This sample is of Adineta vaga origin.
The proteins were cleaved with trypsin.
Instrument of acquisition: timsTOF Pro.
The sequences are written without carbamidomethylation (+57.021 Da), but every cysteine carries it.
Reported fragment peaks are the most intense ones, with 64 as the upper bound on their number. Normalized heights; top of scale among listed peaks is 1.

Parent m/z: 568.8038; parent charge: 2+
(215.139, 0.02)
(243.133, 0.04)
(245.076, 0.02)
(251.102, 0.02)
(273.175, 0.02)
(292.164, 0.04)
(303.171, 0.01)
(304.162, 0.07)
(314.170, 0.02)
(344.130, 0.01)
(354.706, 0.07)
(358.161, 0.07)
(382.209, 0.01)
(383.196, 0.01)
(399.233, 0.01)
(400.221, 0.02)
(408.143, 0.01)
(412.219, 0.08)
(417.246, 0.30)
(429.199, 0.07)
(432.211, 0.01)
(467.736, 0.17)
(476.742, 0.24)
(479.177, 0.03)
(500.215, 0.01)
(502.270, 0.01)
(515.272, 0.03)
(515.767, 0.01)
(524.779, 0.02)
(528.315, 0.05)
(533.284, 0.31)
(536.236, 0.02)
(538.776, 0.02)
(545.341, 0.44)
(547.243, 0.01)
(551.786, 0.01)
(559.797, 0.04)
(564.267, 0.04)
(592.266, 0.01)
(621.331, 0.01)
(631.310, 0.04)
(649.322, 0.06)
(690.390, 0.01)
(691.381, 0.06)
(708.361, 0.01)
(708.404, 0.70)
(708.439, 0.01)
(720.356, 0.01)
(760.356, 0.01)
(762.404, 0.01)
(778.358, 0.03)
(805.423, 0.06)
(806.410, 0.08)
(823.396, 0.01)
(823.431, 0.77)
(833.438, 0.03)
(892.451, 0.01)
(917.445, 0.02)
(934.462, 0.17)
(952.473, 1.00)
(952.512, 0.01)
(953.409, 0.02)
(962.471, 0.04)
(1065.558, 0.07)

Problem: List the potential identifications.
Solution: ALEDYKLER
Reliability: 99%

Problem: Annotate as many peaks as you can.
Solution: y2 (304.16), y3 (417.25), y4 (545.34), y4++ (273.18), y5 (708.40), y5++ (354.71), y6 (823.43), y6++ (412.22), y7 (952.47), y7++ (476.74), y8 (1065.56), y8++ (533.28), b3 (314.17), b4 (429.20), b5 (592.27), b6 (720.36), b7 (833.44), y3-H2O (399.23), y3-NH3 (400.22), y4-NH3 (528.32), y5-H2O (690.39), y5-NH3 (691.38), y6-H2O (805.42), y6-NH3 (806.41), y7-H2O (934.46), y7-H2O++ (467.74), a5 (564.27), parent-H2O++ (559.80), internal LE-CO (215.14), internal LE (243.13), internal ED (245.08), internal YK (292.16), internal LED (358.16), internal EDY (408.14), internal EDYK (536.24)